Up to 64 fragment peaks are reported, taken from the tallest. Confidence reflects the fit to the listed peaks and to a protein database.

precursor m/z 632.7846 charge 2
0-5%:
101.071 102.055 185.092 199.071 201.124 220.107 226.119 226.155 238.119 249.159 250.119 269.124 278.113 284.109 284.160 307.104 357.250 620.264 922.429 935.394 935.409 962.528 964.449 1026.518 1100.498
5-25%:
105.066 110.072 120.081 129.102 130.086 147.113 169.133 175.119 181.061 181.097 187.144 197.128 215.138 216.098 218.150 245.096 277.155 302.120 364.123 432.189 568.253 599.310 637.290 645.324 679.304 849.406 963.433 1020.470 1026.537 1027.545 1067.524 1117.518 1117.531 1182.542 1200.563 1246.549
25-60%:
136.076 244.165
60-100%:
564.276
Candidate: M(ox)PGNGLDPYER
ID confidence: near certain
Lower-ranked matches: -
Modified residues: oxidation on M1; Error: -0.6 ppm; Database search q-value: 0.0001; Observed mass: 1263.555 Da; Residues whose order the peaks leave open: G5-L6, P8-E10
Peaks accounted for:
175.119  y1
564.276  y4
679.304  y5
849.406  y7
1020.470  y9
1117.531  y10
245.096  b2
302.120  b3
1100.498  y10-NH3
181.097  b2-CH4SO
238.119  b3-CH4SO
284.109  b3-H2O
568.253  b6-H2O
637.290  b7-CH4SO
269.124  PGN internal
102.055  Imm-E
136.076  Imm-Y

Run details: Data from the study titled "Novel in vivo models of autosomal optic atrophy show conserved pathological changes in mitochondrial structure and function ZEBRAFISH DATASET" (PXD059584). Organism: Danio rerio. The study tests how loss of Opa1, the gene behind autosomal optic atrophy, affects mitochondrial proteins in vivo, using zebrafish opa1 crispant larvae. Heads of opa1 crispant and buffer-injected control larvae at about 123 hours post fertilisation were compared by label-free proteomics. Sample conditions: material: larval heads. The digestion used trypsin. Instrument | Q Exactive. Multiply charged fragments may be listed at their singly charged m/z, since the data were charge-deconvoluted.